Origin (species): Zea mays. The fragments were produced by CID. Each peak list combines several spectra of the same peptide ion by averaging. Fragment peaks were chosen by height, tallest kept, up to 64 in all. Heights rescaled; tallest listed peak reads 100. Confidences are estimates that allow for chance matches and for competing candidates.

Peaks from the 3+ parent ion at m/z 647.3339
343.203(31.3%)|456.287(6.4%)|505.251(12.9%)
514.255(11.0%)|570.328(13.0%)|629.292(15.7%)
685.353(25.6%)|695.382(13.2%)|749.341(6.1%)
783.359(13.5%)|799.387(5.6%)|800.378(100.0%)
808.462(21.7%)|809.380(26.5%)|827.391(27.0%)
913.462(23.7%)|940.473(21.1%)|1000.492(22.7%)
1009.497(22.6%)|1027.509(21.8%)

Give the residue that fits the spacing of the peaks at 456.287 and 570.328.
Peak-to-peak difference 114.041; matches asparagine (N), residue mass 114.043.

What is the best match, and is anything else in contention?
FLSHGSPTLSIDDNIPAR (99%)

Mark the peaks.
y7 800.378, y3 343.203, b8 827.391, b8-H2O 809.380, y6 685.353, y8 913.462, y9 1000.492, b10-H2O 1009.497, b10 1027.509, b9 940.473, b6 629.292, y7-NH3 783.359, y5 570.328, b10-H2O++ 505.251, b10++ 514.255, y4 456.287, b15++ 799.387

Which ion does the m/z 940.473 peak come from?
The ion observed at m/z 940.473 is b9. It represents the first 9 residues (FLSHGSPTL), charge 1+.